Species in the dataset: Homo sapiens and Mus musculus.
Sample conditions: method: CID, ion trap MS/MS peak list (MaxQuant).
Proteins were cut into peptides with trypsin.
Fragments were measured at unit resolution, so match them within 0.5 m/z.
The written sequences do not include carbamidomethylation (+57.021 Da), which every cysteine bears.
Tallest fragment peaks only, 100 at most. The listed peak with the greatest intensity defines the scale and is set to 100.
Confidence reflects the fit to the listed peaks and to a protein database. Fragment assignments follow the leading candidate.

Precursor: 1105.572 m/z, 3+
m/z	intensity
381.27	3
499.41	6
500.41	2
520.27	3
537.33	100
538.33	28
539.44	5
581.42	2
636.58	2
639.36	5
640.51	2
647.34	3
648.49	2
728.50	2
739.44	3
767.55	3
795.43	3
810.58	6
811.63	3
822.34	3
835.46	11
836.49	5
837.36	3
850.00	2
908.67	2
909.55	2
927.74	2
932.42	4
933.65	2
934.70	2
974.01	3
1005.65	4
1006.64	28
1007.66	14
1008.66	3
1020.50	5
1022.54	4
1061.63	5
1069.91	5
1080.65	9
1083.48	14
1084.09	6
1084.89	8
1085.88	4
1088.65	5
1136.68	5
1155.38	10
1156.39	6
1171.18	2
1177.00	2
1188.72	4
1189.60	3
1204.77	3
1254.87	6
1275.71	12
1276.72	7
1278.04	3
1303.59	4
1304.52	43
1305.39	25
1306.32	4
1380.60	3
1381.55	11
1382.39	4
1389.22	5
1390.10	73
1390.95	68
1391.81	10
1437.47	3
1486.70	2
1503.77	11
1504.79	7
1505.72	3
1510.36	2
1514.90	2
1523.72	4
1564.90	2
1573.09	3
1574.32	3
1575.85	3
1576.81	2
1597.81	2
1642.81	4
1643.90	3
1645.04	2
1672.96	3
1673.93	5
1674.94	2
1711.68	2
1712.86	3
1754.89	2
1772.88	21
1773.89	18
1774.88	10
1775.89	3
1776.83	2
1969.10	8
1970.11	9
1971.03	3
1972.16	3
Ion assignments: 520.27 (y5-17), 537.33 (y5), 538.33 (y5 13C), 581.42 (b6), 739.44 (b8), 810.58 (b9), 811.63 (b9 13C), 1006.64 (b11), 1007.66 (b11 13C), 1020.50 (y20^2+), 1155.38 (y23^2+), 1275.71 (b14), 1276.72 (b14 13C), 1381.55 (b29-17^2+), 1390.10 (b29^2+), 1523.72 (y32^2+), 1575.85 (y14), 1576.81 (y14 13C), 1642.81 (b19), 1643.90 (b19 13C), 1672.96 (y15)
Sequence: K[Carbamyl]PAAGLSAAPVPTAPAAGAPLMDFGNDFVPPAPR
Confidence in the match: 0.20
Also possible: [Carbamyl]-KPAAGLSAAPVPTAPAAGAPLMDFGNDFVPPAPR 0.10
Precursor neutral mass: 3313.694 Da